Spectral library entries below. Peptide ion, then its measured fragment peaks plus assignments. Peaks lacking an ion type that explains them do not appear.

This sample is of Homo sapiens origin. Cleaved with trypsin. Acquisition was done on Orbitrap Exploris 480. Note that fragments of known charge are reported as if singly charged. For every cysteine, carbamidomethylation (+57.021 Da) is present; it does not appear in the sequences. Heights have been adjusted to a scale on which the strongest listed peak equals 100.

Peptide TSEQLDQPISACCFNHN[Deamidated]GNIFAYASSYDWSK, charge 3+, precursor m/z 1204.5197
add_peak(3276.434, 1.88) [y28-H2O] add_peak(3166.386, 17.90) [y27] add_peak(3149.369, 2.88) [y27-NH3] add_peak(3053.300, 37.50) [y26] add_peak(3036.286, 6.34) [y26-NH3] add_peak(2938.277, 9.28) [y25]
add_peak(2921.252, 24.85) [y25-NH3] add_peak(2810.215, 100.00) [y24] add_peak(2792.198, 11.10) [y24-H2O] add_peak(2713.167, 5.06) [y23] add_peak(2600.077, 29.96) [y22] add_peak(2513.045, 8.79) [y21]
add_peak(2442.010, 8.01) [y20] add_peak(1974.872, 2.62) [y17] add_peak(1860.822, 2.18) [y16] add_peak(1723.781, 2.91) [y15] add_peak(1608.737, 13.17) [y14] add_peak(1437.676, 1.71) [y12]
add_peak(1324.590, 8.34) [y11] add_peak(1177.522, 6.68) [y10] add_peak(1106.482, 7.60) [y9] add_peak(1012.499, 2.29) [b9] add_peak(943.418, 7.00) [y8] add_peak(872.380, 6.41) [y7]
add_peak(802.360, 8.03) [b7] add_peak(785.346, 5.92) [y6] add_peak(784.351, 2.70) [b7-H2O] add_peak(698.319, 2.13) [y5] add_peak(674.303, 7.07) [b6] add_peak(656.289, 3.61) [b6-H2O]
add_peak(559.275, 7.26) [b5] add_peak(542.253, 1.70) [b5-NH3] add_peak(541.263, 2.81) [b5-H2O] add_peak(535.254, 3.19) [y4] add_peak(531.280, 2.49) [a5] add_peak(458.226, 1.61) [internal SEQL]
add_peak(446.189, 10.66) [b4] add_peak(428.178, 2.12) [b4-H2O] add_peak(420.226, 6.98) [y3] add_peak(357.178, 3.65) [internal QLD] add_peak(345.142, 3.56) [internal SEQ] add_peak(318.130, 2.54) [b3]
add_peak(300.120, 4.85) [b3-H2O] add_peak(258.109, 5.26) [internal EQ]
Match confidence: 0.98